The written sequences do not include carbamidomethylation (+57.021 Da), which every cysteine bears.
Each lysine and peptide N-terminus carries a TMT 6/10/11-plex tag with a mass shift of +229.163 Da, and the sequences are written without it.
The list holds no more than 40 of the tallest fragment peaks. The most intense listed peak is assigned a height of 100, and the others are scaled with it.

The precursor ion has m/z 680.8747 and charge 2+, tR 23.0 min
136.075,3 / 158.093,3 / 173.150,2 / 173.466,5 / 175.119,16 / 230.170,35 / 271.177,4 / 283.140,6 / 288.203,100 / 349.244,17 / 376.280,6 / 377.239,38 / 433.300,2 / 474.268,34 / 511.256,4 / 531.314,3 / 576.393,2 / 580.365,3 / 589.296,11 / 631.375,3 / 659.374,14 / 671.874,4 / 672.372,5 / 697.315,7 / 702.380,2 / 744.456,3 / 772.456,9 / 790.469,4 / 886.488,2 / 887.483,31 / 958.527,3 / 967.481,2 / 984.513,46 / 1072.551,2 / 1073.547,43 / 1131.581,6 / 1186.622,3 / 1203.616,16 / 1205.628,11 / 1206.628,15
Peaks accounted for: y1 +R 175.119, y2 +L 288.203, y4 +AD 474.268, y5 +N[Deamidated] 589.296, y6 +L 702.380, y9 +PGQ 984.513, b1 +F 377.239, b3 +PG 531.314, b4 +Q 659.374, b5 +L 772.456, b6 +N[Deamidated] 887.483, b7 +A 958.527, b8 +D 1073.547, b9 +L 1186.622, y1-17 158.093, y2-17 271.177, y9-17 967.481, a1 349.244, a4 631.375, p-18^2 671.874, internal PGQ 283.140, cleaved tag 230.170, p-18^2+i 672.372
Leading candidate: FPGQLN[Deamidated]ADLR (confidence 99%)
Modifications: deamidation on N6
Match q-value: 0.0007
Species: Chlamydomonas reinhardtii
Measured neutral mass: 1359.735 Da
Stretches of unproven order: P2-G3

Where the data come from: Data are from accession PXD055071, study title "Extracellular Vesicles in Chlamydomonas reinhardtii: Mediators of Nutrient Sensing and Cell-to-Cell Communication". The sample was sourced from Chlamydomonas reinhardtii. Experimental condition: material: extracellular vesicles from culture medium. The digesting enzyme was trypsin. Run on Orbitrap Fusion, fragmented with HCD.